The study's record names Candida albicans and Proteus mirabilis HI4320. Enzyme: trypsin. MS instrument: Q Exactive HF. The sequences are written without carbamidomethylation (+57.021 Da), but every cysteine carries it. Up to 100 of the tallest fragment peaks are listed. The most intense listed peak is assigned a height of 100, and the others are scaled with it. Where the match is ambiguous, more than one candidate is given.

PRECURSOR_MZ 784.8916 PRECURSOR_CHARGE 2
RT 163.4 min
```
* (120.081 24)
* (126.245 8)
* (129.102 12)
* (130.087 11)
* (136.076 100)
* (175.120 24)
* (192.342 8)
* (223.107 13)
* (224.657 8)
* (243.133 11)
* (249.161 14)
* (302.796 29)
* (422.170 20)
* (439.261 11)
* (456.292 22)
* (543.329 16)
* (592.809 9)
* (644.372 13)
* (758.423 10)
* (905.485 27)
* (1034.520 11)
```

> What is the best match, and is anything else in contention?
1. [Gln->pyro-Glu]-QFYLEFNTSPAIR - 0.99

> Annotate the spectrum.
175.120: y1+ | 456.292: y4+ | 543.329: y5+ | 644.372: y6+ | 758.423: y7+ | 905.485: y8+ | 1034.520: y9+ | 422.170: b3+ | 439.261: y4-NH3+ | 243.133: int. LE | 120.081: immonium F | 136.076: immonium Y

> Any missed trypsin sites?
There are none.

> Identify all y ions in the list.
y1, y4, y5, y6, y7, y8 and y9.

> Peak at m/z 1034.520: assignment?
m/z 1034.520 corresponds to y9+, i.e. the last 9 residues (EFNTSPAIR), charge 1+.